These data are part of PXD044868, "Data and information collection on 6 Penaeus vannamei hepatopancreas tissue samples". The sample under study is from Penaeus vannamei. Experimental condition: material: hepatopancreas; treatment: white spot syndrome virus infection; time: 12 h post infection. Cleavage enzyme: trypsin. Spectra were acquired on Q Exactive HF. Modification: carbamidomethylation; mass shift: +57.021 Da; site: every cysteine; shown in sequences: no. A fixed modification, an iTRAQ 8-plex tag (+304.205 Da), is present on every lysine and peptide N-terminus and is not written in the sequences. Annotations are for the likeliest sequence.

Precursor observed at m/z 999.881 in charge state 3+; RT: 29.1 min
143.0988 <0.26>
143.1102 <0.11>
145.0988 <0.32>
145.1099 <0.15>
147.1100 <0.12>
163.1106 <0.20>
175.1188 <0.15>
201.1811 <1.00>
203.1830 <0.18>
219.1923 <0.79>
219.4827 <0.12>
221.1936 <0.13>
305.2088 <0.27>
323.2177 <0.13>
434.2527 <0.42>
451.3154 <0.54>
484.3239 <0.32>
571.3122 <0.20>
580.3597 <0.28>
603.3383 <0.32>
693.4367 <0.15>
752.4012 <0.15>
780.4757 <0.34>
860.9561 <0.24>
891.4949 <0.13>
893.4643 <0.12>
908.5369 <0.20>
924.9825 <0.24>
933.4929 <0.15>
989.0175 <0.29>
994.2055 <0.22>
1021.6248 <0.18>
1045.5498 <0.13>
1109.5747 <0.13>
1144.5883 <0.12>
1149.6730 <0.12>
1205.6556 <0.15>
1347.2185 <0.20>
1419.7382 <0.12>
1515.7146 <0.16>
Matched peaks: 451.3154 y1, 580.3597 y2, 693.4367 y3, 780.4757 y4, 908.5369 y5, 1021.6248 y6, 1149.6730 y7, 434.2527 b1, 571.3122 b2, 1205.6556 b5, 603.3383 b5 2+, 860.9561 b10 2+, 924.9825 b11 2+, 989.0175 b12 2+, 1045.5498 b13 2+, 1109.5747 b14 2+, 891.4949 y5-NH3, 752.4012 b8-H2O 2+, 1144.5883 b15-NH3 2+, 994.2055 precursor-NH3 3+, 305.2088 whole tag
Candidate: EHSKDQTSAQQQLQSLEK, 99%
Modified residues: only the fixed ones; Molecular formula: C106[13C]21H213N36[15N]3O43; Monoisotopic mass: 2996.6295 Da; Share of listed intensity explained: 50%; Backbone bonds with an ion: 11 of 17; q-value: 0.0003; Protein match: Uso1p (C7M84_010184, A0A423T4T4); Taxon: Penaeus vannamei; Order taken from the database: S3-D5, Q6-Q10